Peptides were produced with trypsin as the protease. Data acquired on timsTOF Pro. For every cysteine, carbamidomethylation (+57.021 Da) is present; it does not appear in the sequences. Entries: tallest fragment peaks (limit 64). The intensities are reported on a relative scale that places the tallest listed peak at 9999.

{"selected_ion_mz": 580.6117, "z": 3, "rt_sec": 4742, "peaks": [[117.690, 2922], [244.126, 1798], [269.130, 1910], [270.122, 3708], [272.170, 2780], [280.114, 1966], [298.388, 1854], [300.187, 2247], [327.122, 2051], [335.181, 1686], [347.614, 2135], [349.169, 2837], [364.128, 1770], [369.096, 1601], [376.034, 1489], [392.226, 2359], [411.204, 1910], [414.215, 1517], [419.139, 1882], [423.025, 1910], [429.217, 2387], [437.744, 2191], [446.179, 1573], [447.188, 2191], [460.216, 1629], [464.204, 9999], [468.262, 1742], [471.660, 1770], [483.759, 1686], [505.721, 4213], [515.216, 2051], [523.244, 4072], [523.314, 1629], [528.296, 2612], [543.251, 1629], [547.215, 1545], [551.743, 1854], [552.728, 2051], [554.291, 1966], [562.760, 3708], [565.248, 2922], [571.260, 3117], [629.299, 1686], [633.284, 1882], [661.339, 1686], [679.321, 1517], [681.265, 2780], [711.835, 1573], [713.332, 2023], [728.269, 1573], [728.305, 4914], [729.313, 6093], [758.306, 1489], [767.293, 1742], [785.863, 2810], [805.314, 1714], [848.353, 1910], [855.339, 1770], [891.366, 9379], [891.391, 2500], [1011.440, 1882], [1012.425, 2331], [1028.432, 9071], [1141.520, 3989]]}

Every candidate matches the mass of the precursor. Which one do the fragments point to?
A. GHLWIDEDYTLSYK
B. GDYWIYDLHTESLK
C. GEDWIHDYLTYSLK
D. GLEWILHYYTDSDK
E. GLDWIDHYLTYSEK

GLEWILHYYTDSDK, option D. Totals of matched b and y ions: 1 for A, 0 for B, 1 for C, 8 for D and 0 for E.

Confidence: very strong
Fragment annotation:
349.169  y3
464.204  y4
565.248  y5
728.305  y6
891.366  y7
1028.432  y8
1141.520  y9
571.260  y9++
244.126  y2-H2O
505.721  y8-H2O++
711.835  y11-H2O++
414.215  internal-LHY
419.139  internal-TDSD